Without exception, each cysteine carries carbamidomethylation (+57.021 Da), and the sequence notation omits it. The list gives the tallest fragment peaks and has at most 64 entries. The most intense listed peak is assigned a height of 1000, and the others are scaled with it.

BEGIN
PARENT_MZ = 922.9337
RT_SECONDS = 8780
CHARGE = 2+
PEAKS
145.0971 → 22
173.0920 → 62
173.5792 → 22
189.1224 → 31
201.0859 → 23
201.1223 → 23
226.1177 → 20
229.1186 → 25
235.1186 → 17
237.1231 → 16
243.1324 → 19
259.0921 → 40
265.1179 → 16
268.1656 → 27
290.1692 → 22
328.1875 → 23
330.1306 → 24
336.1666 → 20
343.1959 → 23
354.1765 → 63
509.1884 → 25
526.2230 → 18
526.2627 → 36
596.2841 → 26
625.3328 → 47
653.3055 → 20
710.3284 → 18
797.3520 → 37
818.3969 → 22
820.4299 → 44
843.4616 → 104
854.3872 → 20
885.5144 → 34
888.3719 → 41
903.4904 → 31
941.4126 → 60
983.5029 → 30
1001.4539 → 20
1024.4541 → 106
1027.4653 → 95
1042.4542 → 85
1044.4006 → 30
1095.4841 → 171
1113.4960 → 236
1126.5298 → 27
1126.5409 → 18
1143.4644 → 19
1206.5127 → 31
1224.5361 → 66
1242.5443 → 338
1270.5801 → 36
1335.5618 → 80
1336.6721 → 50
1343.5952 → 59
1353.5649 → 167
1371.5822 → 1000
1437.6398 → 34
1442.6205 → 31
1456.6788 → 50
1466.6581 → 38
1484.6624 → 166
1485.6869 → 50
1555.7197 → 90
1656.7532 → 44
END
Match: YTEDPIVSSDIVGDPHT (high, 90%)
Formula: C80H121N19O31
Calculated mass: 1843.8476 Da
Explained intensity: 8%
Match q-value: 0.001
Specificity: one end was not made by the enzyme
Order not shown by the fragments: Y1-T2, E3-D4, P5-I6, S8-V12, G13-D14, P15-T17
Identified fragments: 354.1765 y3; 526.2230 y5; 1027.4653 y10; 1126.5409 y11; 1336.6721 y13; 265.1179 b2; 509.1884 b4; 818.3969 b7; 336.1666 y3-H2O; 854.3872 b16-H2O^2; 237.1231 a2

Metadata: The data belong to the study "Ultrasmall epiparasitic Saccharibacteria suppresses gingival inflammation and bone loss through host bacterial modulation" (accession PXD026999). The sample originates from Schaalia odontolytica. The study asks how association with the ultrasmall epibiont Saccharibacteria (TM7) changes its host bacterium Schaalia odontolytica XH001 and its ability to induce periodontal inflammation. Cell wall proteomes of XH001 cultures with and without the TM7 epibiont (5 biological replicates each) were compared by nanoLC-MS/MS. The peptides result from digestion with trypsin. Instrument | Orbitrap Fusion.